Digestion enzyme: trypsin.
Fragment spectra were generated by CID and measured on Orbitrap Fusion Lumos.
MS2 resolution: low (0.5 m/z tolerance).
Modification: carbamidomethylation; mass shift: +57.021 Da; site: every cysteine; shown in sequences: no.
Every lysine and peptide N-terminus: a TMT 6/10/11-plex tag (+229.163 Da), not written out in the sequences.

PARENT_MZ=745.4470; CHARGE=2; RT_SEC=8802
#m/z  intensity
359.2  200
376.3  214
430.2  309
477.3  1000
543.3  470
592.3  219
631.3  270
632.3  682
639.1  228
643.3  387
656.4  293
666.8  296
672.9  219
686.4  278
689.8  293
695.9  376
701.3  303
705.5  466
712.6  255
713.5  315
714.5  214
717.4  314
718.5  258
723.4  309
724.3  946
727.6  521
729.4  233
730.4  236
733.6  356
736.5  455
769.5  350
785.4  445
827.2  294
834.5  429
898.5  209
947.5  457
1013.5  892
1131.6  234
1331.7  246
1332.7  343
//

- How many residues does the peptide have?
  9 amino acid residues.

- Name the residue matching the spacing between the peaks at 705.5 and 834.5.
  A difference of 129.0 is observed; it matches glutamate (E), residue mass 129.0.

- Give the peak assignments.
  359.2 (b1); 376.3 (y1); 430.2 (b2); 477.3 (y2); 543.3 (b3); 592.3 (y3); 656.4 (b4); 705.5 (y4); 736.5 (precursor-18^2); 785.4 (b5); 834.5 (y5); 898.5 (b6); 947.5 (y6); 1013.5 (b7); 1131.6 (y8)

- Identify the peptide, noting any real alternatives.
  EAILELDTK
Confidence: near certain
Other candidates: nothing close

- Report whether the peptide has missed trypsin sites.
  Count: 0.

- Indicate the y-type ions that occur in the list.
  y1, y2, y3, y4, y5, y6 and y8.

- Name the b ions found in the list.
  b1, b2, b3, b4, b5, b6 and b7.

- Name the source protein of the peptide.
  Tetratricopeptide repeat protein 21B (Ttc21b, Q0HA38), residues 90 to 98.